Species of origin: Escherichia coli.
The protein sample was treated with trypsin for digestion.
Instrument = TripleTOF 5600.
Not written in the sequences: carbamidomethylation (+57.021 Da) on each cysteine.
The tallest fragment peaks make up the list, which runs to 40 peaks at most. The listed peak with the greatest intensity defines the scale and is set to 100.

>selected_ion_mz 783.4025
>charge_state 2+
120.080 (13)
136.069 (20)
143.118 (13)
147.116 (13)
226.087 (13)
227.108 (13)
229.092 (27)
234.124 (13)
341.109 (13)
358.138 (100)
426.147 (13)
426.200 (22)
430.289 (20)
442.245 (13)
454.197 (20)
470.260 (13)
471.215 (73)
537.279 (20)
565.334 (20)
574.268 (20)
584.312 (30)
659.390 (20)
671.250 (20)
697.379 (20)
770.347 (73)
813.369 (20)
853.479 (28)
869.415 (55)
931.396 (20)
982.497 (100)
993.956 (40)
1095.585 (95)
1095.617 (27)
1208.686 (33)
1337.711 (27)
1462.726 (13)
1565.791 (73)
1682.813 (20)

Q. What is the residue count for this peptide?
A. It has 14 residues.

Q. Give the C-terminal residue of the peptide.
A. Lysine, written K.

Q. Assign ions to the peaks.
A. 120.080: imm F, 147.116: y(1), 229.092: b(2), 341.109: b(3)-NH3, 358.138: b(3), 426.200: y(8)-H2O^2+, 454.197: b(4)-NH3, 470.260: NEII internal, 471.215: b(4), 584.312: b(5), 697.379: b(6), 770.347: y(7), 869.415: y(8), 982.497: y(9), 1095.585: y(10), 1208.686: y(11), 1337.711: y(12), 1565.791: p

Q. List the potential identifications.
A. NNEIILVTCGSAFK [confident]

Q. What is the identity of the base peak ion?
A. m/z 982.497 is assigned as y(9), that is, the last 9 residues (LVTCGSAFK), charge 1+.